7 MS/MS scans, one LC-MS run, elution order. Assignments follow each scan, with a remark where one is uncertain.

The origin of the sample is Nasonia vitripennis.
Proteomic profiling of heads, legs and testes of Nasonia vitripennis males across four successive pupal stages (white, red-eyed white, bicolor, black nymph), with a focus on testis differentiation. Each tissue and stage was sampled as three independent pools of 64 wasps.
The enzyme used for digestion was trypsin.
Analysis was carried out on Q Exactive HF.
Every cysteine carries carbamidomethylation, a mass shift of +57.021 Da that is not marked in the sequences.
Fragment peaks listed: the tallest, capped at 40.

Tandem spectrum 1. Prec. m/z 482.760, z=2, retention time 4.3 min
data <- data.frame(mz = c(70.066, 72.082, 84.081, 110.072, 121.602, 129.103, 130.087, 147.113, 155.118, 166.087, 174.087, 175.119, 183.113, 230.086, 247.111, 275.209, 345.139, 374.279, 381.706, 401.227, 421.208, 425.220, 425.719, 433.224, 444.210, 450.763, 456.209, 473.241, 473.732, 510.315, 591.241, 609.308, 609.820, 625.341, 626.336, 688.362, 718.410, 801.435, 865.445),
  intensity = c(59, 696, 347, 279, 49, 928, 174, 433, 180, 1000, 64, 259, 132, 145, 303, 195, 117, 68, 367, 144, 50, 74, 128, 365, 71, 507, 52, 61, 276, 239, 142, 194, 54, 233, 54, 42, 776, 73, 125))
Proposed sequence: VM(ox)SQEVKK
Match probability: 0.99
Alternatives: none found
Elemental formula: C40H73N11O14S; Share of listed intensity explained: 58%; Residues the ladder does not order: S3-E5
Explained peaks:
ion	m/z
Imm-V	72.08
Imm-K-17	84.08
y(1)-18	129.10
y(1)-17	130.09
y(1)	147.11
b(2)-64	183.11
b(2)	247.11
y(2)	275.21
internal SQE	345.14
y(3)	374.28
y(7)-64^2+	401.23
y(7)^2+	433.22
internal SQEV	444.21
parent-64^2+	450.76
b(5)	591.24
y(6)	718.41
y(7)	865.45

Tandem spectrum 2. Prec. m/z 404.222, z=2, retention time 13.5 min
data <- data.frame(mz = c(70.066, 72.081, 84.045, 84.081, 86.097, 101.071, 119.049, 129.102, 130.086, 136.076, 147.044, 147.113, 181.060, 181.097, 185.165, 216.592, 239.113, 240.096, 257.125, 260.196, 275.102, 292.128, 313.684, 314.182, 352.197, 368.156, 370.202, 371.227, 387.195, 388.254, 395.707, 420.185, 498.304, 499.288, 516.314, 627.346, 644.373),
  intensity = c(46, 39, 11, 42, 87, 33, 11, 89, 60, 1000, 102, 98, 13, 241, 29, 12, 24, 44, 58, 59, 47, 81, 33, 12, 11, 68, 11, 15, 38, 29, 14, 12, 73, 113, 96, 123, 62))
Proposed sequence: YGANIAAK
Match probability: 0.80
Alternatives: none found
Explained peaks:
ion	m/z
Imm-K-17	84.08
Imm-L/I	86.10
y(1)-18	129.10
y(1)-17	130.09
Imm-Y	136.08
y(1)	147.11
b(3)	292.13
y(7)-17^2+	314.18
parent-17^2+	395.71
y(5)-17	499.29
y(5)	516.31
y(7)-17	627.35
y(7)	644.37

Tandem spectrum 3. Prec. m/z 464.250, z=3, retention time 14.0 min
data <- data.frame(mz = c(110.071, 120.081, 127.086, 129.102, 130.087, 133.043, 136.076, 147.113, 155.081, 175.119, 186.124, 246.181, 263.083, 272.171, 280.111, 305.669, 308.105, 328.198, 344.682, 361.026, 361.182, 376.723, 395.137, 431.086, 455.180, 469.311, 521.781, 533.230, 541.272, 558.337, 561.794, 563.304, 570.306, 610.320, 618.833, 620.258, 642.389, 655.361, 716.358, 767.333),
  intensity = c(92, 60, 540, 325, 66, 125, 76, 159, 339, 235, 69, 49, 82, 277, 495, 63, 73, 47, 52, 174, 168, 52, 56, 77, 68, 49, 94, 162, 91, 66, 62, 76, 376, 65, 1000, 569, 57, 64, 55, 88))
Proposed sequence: GPPPPPREPPGHR
Match probability: 0.90
Alternatives: none found
Elemental formula: C62H95N21O16; Share of listed intensity explained: 43%; Residues the ladder does not order: G1-P2, P5-E8, P9-H12
Explained peaks:
ion	m/z
Imm-H	110.07
a(2)	127.09
b(2)	155.08
y(1)	175.12
y(9)^2+	521.78
y(10)-17^2+	561.79
y(5)	563.30
y(10)^2+	570.31
y(11)-17^2+	610.32
y(11)^2+	618.83

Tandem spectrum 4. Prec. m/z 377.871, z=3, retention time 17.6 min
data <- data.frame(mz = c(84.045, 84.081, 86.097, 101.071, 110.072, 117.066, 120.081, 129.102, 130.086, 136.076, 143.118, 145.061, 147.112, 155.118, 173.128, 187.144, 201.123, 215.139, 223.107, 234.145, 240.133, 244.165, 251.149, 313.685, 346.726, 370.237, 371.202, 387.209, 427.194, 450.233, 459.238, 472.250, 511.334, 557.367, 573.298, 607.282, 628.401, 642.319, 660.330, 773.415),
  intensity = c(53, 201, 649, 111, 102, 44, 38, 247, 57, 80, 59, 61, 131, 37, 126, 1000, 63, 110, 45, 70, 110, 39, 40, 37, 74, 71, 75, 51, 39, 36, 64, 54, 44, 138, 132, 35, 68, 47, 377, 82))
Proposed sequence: TLGSLSTTHSK
Match probability: 0.99
Alternatives: none found
Elemental formula: C47H82N14O18; Share of listed intensity explained: 79%; Protein: (S)-3-amino-2-methylpropionate transaminase (A0A7M7LMN5); Residues the ladder does not order: T1-L2, G3-S4
Explained peaks:
ion	m/z
Imm-K-17	84.08
Imm-L/I	86.10
Imm-H	110.07
internal GS-28	117.07
y(1)-18	129.10
y(1)-17	130.09
internal GS	145.06
y(1)	147.11
internal SL-28	173.13
a(2)	187.14
internal SL	201.12
b(2)	215.14
y(2)	234.15
a(3)	244.17
y(3)	371.20
y(7)^2+	387.21
internal STTH	427.19
y(9)-18^2+	450.23
y(9)^2+	459.24
y(4)	472.25
y(5)	573.30
y(6)-18	642.32
y(6)	660.33
y(7)	773.42

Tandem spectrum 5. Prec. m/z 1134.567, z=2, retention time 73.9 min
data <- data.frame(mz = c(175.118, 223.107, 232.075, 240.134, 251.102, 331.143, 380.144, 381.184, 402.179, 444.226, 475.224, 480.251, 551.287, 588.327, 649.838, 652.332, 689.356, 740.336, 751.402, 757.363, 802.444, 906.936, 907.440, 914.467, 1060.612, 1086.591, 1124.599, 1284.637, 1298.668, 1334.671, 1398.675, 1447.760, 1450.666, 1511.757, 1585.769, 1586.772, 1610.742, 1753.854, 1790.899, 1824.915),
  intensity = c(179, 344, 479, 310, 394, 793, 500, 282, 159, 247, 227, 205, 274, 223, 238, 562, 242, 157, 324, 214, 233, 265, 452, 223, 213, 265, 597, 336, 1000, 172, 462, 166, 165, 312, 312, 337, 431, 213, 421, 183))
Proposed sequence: ACVIANQLNCPLYVTAVM(ox)SK
Match probability: 0.99
Alternatives: none found
Elemental formula: C97H162N26O30S3; Share of listed intensity explained: 47%; Protein: dihydropyrimidinase (A0A7M7H885); Residues the ladder does not order: A1-C2, N6-Q7, P11-L12, M18-K20
Explained peaks:
ion	m/z
b(2)	232.08
b(3)	331.14
y(3)	381.18
b(4)	444.23
y(4)	480.25
y(5)	551.29
y(6)	652.33
b(7)-17	740.34
y(7)	751.40
b(7)	757.36
y(8)	914.47
y(10)	1124.60
y(11)	1284.64
y(12)-64	1334.67
y(12)	1398.68
y(13)-64	1447.76
y(13)	1511.76
y(15)	1753.85
y(16)	1824.92

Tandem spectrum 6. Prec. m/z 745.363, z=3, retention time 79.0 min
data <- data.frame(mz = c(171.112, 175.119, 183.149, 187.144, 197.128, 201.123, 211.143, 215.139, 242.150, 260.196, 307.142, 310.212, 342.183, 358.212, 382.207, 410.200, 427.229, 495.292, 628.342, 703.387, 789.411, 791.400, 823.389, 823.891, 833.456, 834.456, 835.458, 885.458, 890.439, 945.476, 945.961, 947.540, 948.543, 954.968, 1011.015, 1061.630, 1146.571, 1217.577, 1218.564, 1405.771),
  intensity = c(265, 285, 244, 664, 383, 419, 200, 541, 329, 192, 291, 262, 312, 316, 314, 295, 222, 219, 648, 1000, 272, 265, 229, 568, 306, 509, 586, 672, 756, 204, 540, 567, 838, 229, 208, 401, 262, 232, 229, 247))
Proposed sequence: MPIFVPTACANFPHELAYR
Match probability: 0.90
Alternatives: none found
Elemental formula: C103H152N26O26S2; Share of listed intensity explained: 14%; Protein: Epoxide hydrolase (EH1, B3U0E6); Residues the ladder does not order: M1-I3, F4-V5, P6-A10, N11-F12, P13-Y18
Explained peaks:
ion	m/z
y(1)	175.12
b(3)	342.18
y(14)^2+	823.89
y(7)	885.46
y(9)	1146.57

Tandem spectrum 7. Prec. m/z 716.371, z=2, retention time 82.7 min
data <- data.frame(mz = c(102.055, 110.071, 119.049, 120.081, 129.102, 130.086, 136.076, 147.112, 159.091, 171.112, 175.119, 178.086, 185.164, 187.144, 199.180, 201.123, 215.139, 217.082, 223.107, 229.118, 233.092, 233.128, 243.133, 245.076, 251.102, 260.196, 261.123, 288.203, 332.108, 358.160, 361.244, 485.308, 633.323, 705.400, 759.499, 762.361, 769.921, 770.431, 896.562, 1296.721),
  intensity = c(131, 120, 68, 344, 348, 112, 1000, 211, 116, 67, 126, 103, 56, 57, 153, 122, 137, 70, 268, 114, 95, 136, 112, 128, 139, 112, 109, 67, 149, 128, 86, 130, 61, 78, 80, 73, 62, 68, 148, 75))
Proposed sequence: SAFEDLLCHLVK
Match probability: 0.60
Alternatives: none found
Explained peaks:
ion	m/z
Imm-E	102.06
Imm-H	110.07
Imm-F	120.08
y(1)-18	129.10
y(1)-17	130.09
y(1)	147.11